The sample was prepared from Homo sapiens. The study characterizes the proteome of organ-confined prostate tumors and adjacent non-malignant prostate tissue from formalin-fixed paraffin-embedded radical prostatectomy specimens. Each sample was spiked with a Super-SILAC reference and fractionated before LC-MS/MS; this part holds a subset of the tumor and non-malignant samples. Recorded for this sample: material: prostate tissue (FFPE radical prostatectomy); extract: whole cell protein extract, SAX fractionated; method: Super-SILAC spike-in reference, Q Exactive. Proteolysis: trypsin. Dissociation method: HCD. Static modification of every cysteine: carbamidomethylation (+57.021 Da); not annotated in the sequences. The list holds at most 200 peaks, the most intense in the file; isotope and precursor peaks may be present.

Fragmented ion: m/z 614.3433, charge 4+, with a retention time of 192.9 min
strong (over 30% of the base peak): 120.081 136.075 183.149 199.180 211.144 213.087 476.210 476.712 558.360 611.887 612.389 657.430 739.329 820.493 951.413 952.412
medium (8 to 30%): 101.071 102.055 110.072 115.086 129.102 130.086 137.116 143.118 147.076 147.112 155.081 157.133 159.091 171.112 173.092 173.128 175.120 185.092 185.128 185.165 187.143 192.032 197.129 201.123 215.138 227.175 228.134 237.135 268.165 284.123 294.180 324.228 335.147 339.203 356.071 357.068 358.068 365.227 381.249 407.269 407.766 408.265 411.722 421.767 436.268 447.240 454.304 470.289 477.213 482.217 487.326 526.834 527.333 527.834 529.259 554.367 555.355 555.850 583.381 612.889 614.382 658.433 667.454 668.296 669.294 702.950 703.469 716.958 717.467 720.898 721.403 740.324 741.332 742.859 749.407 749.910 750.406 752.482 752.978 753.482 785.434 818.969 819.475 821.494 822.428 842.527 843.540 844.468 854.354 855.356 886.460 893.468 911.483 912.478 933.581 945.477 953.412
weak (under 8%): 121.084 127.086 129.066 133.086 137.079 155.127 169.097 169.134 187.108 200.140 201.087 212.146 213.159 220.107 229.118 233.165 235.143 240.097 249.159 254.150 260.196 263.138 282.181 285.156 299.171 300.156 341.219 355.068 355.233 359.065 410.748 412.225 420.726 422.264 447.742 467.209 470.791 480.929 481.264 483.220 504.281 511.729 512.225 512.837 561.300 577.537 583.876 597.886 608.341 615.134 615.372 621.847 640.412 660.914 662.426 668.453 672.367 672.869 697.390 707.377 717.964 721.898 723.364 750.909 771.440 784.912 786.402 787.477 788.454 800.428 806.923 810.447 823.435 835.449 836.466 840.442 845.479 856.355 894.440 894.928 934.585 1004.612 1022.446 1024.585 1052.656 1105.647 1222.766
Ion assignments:
m/z 476.210: y7++
m/z 611.887: b12++
m/z 951.413: y7
m/z 120.081: Imm-F
m/z 612.389: b12++ isotope
m/z 476.712: y7++ isotope
m/z 739.329: y5
m/z 952.412: y7 isotope
m/z 854.354: y6
m/z 482.217: y3
m/z 668.296: y4
m/z 526.834: b10++
m/z 477.213: y7++ 2nd isotope
m/z 612.889: b12++ 2nd isotope
m/z 284.123: int(APD)
m/z 159.091: Imm-W
m/z 842.527: b8
m/z 237.135: b2
m/z 855.356: y6 isotope
m/z 953.412: y7 2nd isotope
m/z 110.072: Imm-H
m/z 716.958: b14++
m/z 752.482: b15++
m/z 752.978: b15++ isotope
m/z 408.265: b12+++
m/z 583.381: b11++
m/z 294.180: int(PPV)
m/z 470.289: b9++
m/z 753.482: b15++ 2nd isotope
m/z 421.767: b8++
m/z 527.333: b10++ isotope
m/z 268.165: int(LGP)
m/z 669.294: y4 isotope
m/z 381.249: int(PLLG)
m/z 365.227: b3
m/z 436.268: b4
m/z 324.228: int(LPL)
m/z 175.120: y1
m/z 527.834: b10++ 2nd isotope
m/z 339.203: int(GPLA)
m/z 335.147: y2
m/z 1222.766: b12
m/z 1022.446: y8
m/z 483.220: y3 isotope
m/z 282.181: int(PLA)
m/z 121.084: Imm-F isotope
m/z 470.791: b9++ isotope
m/z 856.355: y6 2nd isotope
m/z 511.729: y8++
m/z 1052.656: b10
m/z 467.209: y7-H2O++
m/z 806.923: y14++
Match: VHKAPPVLPLLGPLAPDAWFCR
ID confidence: very high, 99%
Backbone bonds with an ion: 16 of 21; Protein's organism: Homo sapiens; Observed mass: 2453.344 Da; Residues the ladder does not order: V1-H2, P5-L8, P13-L14